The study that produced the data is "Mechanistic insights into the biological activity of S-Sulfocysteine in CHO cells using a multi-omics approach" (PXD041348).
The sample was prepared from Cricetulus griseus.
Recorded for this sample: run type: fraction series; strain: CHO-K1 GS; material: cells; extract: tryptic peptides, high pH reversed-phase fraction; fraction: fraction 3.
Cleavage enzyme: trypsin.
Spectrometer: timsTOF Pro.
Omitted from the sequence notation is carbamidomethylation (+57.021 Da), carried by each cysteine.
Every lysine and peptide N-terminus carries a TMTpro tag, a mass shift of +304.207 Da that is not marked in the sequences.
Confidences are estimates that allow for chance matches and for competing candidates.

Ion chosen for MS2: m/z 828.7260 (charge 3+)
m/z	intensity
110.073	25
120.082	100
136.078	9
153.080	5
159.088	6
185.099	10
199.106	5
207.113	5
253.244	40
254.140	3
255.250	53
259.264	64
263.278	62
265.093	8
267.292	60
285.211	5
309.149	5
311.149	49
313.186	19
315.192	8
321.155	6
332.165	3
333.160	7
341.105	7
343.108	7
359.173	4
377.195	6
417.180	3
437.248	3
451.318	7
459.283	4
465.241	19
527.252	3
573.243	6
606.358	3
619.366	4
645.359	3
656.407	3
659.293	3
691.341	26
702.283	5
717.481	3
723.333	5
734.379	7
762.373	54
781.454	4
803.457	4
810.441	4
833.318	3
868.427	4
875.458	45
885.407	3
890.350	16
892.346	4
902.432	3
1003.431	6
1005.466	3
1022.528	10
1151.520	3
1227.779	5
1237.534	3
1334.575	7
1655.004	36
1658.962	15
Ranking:
  CPEALFQPSFLGMESCGIH, 0.99
Modifications: only the fixed ones | Chemical formula: C103[13C]7H167N25[15N]2O32S3 | Calculated monoisotopic mass: 2483.1608 Da | Error: -1.9 ppm | Intensity explained: 36% | Backbone bonds with an ion: 12 of 18 | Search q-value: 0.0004 | Cleavage: one end was not made by the enzyme
Identified fragments:
* 120.08 = imm(F)
* 762.37 = b4
* 875.46 = b5
* 691.34 = b3
* 110.07 = imm(H)
* 465.24 = b1
* 890.35 = y8
* 1022.53 = b6
* 1334.58 = y12
* 734.38 = a4
* 573.24 = y5
* 1003.43 = y9
* 702.28 = y6
* 437.25 = a1
* 1237.53 = y11
* 833.32 = y7